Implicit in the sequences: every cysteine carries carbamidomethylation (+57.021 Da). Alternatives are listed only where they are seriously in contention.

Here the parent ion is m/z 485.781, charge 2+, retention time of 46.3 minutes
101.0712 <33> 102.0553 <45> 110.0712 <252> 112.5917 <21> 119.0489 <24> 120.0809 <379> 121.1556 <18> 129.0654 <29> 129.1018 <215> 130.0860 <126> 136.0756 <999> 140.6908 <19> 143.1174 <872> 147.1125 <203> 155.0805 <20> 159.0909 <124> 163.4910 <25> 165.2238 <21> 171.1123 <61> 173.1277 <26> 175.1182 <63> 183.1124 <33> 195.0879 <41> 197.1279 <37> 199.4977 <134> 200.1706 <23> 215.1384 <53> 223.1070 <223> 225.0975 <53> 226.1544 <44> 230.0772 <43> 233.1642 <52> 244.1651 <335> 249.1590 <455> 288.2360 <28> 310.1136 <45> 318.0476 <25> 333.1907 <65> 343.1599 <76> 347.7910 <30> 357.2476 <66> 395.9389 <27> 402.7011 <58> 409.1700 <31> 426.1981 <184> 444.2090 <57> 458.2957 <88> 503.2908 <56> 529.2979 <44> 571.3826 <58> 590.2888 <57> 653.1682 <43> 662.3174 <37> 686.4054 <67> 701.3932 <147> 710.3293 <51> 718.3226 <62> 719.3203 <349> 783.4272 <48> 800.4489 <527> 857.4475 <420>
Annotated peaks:
y1: 147.1125
y2: 244.1651
y3: 357.2476
y4: 458.2957
y5: 571.3826
y6: 686.4054
y7: 800.4489
b2: 171.1123
y1-H2O: 129.1018
y1-NH3: 130.0860
y2-H2O: 226.1544
y7-NH3: 783.4272
a2: 143.1174
internal IND: 343.1599
internal NDIT: 444.2090
Call: GINDITLPK (confidence 99%)
Elemental formula: C43H75N11O14 | Bonds covered: 7 of 8 | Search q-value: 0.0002 | Source protein: Putative hiv-1 rev binding protein, hrbl (G4V8H9) | Protein's organism: Schistosoma mansoni | Stretches of unproven order: G1-I2

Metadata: The sample is from Schistosoma mansoni. Digestion of the proteins employed trypsin. The instrument used was Q Exactive HF.